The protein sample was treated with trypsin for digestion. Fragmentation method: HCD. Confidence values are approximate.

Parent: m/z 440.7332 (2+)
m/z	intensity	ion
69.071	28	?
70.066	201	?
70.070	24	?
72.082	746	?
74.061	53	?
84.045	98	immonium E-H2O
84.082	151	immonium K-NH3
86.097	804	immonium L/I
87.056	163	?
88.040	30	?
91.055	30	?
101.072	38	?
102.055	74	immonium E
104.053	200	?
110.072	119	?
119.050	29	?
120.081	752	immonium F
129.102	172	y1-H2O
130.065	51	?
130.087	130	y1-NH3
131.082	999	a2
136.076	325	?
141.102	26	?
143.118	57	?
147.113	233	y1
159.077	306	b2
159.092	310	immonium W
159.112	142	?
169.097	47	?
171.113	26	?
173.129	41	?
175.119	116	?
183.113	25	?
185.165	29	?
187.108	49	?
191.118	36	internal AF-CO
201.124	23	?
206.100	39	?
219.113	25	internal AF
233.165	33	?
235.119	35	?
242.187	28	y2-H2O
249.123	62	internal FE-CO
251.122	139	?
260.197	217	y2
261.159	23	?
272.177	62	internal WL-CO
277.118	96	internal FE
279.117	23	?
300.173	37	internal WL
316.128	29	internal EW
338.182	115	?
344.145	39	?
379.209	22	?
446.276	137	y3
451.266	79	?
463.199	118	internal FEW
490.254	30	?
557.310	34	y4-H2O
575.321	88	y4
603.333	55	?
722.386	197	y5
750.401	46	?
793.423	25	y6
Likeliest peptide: SAFEWLK [99%]
Chemical formula: C43H61N9O11
Share of listed intensity explained: 61%
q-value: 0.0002
Measured neutral mass: 879.452 Da